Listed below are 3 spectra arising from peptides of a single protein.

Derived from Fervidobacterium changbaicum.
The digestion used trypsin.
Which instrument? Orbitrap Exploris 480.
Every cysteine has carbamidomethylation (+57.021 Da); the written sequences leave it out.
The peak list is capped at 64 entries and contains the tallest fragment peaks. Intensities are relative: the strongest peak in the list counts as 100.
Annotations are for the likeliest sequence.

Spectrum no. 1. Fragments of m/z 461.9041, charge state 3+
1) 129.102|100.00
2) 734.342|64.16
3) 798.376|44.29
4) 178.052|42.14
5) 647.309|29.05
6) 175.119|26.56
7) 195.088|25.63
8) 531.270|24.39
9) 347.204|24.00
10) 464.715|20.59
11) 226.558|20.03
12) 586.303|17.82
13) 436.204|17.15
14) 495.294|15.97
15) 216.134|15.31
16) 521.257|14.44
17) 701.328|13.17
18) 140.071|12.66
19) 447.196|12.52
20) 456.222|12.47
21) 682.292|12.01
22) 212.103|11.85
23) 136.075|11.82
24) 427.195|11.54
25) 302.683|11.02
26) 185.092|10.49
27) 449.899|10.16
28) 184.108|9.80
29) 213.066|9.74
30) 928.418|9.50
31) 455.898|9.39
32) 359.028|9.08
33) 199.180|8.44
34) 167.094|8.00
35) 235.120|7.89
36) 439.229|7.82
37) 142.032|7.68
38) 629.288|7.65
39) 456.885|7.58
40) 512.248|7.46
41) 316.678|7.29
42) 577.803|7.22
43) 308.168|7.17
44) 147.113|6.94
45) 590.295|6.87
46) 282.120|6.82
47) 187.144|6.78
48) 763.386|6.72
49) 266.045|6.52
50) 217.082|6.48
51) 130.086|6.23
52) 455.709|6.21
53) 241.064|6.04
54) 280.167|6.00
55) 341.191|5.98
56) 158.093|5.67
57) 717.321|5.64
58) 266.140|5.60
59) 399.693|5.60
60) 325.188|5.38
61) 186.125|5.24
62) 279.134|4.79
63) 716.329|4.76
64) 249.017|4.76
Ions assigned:
* 175.119 = y(1) +R
* 347.204 = y(3) +TA
* 647.309 = y(6) +GQD
* 734.342 = y(7) +S
* 436.204 = y(8)^2+ +H
* 928.418 = y(9) +G
* 464.715 = y(9)^2+
* 521.257 = y(10)^2+ +L
* 577.803 = y(11)^2+ +L
* 158.093 = y(1)-17
* 716.329 = y(7)-18
* 717.321 = y(7)-17
* 427.195 = y(8)-18^2+
* 455.709 = y(9)-18^2+
* 512.248 = y(10)-18^2+
* 212.103 = b(2)-18
* 325.188 = b(3)-18
* 495.294 = b(5)-18
* 316.678 = b(6)-18^2+
* 455.898 = precursor-18^3+
* 282.120 = int(GHS)
Putative peptide: QTLLGHSGQDTAR
Confidence: secure
Lower-ranked matches: nothing close

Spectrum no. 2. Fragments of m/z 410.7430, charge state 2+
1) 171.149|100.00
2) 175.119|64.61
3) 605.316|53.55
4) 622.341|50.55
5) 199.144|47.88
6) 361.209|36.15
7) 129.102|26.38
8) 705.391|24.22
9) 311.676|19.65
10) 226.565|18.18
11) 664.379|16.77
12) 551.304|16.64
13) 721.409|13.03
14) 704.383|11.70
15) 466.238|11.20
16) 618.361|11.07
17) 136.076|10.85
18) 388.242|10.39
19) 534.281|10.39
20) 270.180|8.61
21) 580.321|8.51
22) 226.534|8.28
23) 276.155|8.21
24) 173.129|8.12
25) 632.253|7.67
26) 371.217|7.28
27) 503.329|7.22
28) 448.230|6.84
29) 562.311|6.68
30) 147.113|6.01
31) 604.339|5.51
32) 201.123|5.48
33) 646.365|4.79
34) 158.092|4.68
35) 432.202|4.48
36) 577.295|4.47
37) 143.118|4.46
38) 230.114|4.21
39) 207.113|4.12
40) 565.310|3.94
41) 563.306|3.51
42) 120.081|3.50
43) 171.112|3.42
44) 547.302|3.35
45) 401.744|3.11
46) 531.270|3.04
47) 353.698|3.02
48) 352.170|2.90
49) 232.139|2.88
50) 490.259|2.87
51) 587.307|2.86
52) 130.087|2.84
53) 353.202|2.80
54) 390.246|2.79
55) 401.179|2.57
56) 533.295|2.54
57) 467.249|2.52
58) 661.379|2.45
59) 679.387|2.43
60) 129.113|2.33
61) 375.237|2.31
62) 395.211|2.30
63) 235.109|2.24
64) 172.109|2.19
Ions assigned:
* 175.119 = y(1) +R
* 388.242 = y(3) +GR
* 551.304 = y(4) +Y
* 276.155 = y(4)^2+
* 622.341 = y(5) +A
* 311.676 = y(5)^2+
* 721.409 = y(6) +V
* 361.209 = y(6)^2+
* 199.144 = b(2) +VV
* 270.180 = b(3) +A
* 646.365 = b(6) +YGR
* 158.092 = y(1)-17
* 371.217 = y(3)-17
* 533.295 = y(4)-18
* 534.281 = y(4)-17
* 605.316 = y(5)-17
* 704.383 = y(6)-17
* 171.149 = a(2)
* 143.118 = int(VA-28)
* 171.112 = int(VA)
* 207.113 = int(AY-28)
* 235.109 = int(AY)
* 448.230 = int(AYGR)
* 129.113 = imm(R)
* 136.076 = imm(Y)
Putative peptide: VVAYGRR
Confidence: secure
Lower-ranked matches: nothing close

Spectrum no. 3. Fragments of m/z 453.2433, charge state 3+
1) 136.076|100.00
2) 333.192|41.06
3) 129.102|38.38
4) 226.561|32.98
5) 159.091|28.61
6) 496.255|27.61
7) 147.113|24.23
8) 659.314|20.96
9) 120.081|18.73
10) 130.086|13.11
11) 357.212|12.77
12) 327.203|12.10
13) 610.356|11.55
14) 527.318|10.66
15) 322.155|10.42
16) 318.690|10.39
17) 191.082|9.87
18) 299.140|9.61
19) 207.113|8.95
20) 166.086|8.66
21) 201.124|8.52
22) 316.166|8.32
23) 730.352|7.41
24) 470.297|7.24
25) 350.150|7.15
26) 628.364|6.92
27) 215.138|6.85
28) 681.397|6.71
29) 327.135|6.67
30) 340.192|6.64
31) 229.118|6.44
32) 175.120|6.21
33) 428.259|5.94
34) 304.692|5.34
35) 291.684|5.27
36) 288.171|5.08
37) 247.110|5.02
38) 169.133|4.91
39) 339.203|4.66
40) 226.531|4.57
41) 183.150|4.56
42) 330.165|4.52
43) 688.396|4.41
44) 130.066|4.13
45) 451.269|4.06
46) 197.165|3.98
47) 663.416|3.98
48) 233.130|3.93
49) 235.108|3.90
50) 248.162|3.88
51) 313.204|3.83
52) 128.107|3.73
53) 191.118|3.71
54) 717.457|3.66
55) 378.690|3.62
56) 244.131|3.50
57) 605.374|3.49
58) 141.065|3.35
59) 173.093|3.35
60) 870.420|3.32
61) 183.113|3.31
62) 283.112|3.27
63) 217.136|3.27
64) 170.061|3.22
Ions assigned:
* 147.113 = y(1) +K
* 333.192 = y(2) +W
* 496.255 = y(3) +Y
* 659.314 = y(4) +Y
* 330.165 = y(4)^2+
* 730.352 = y(5) +A
* 357.212 = b(3) +KLD
* 470.297 = b(4) +L
* 527.318 = b(5) +G
* 628.364 = b(6) +T
* 129.102 = y(1)-18
* 130.086 = y(1)-17
* 316.166 = y(2)-17
* 870.420 = y(7)-18
* 339.203 = b(3)-18
* 340.192 = b(3)-17
* 610.356 = b(6)-18
* 681.397 = b(7)-18
* 173.093 = int(TA)
* 201.124 = int(LD-28)
* 207.113 = int(AY-28)
* 229.118 = int(LD)
* 235.108 = int(AY)
* 299.140 = int(YY-28)
* 322.155 = int(YW-28)
* 327.135 = int(YY)
* 350.150 = int(YW)
* 136.076 = imm(Y)
* 159.091 = imm(W)
Putative peptide: KLDLGTAYYWK
Confidence: secure
Lower-ranked matches: nothing close

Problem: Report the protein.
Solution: Fibronectin type-III domain-containing protein (CBS1_06750, A0ABX5QSF4).

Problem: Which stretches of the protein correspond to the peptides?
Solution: VVAYGRR (149-155), KLDLGTAYYWK (343-353), QTLLGHSGQDTAR (741-753).

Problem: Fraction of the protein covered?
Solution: They cover 31 of 1133 residues (3%).